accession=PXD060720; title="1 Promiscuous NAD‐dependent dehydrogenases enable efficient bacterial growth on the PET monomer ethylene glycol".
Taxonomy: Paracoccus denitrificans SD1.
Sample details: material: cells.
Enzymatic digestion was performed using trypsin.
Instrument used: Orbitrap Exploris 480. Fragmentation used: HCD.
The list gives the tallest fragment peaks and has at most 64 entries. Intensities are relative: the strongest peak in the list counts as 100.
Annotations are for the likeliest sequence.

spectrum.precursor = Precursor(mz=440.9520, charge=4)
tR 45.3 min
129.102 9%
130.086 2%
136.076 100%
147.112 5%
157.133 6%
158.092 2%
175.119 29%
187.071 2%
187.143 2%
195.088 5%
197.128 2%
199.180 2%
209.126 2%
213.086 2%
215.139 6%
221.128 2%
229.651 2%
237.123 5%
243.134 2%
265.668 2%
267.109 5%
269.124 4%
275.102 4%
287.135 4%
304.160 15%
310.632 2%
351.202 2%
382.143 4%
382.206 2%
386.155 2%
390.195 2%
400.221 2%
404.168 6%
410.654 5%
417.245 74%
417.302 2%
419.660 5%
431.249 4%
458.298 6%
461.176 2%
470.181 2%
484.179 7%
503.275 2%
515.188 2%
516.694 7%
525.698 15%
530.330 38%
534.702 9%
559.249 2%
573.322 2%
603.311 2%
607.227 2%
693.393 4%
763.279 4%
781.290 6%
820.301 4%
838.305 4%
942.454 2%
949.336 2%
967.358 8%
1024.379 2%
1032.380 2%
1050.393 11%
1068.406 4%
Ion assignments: 175.119 [y1]; 304.160 [y2]; 417.245 [y3]; 209.126 [y3^2+]; 530.330 [y4]; 265.668 [y4^2+]; 693.393 [y5]; 267.109 [b2]; 404.168 [b3]; 781.290 [b6]; 838.305 [b7]; 419.660 [b7^2+]; 967.358 [b8]; 484.179 [b8^2+]; 1068.406 [b9]; 534.702 [b9^2+]; 158.092 [y1-NH3]; 287.135 [y2-NH3]; 400.221 [y3-NH3]; 386.155 [b3-H2O]; 763.279 [b6-H2O]; 382.143 [b6-H2O^2+]; 820.301 [b7-H2O]; 410.654 [b7-H2O^2+]; 949.336 [b8-H2O]; 1050.393 [b9-H2O]; 525.698 [b9-H2O^2+]; 607.227 [b10-H2O^2+]; 187.071 [internal-GE]; 215.139 [internal-LE-CO]; 243.134 [internal-LE]; 515.188 [internal-HDFD]; 136.076 [Y immonium]
Candidates, best first: {"EHHDFDGETYILER": "99%"}
Modifications: none; Theoretical neutral mass: 1759.7802 Da; Error: -0.7 ppm; Protein match: 3-oxoacid CoA-transferase, A subunit (Pden_4683, A1BB50); Location: 136-149; Precursor neutral mass: 1759.779 Da; Order taken from the database: E1-H2, D4-D6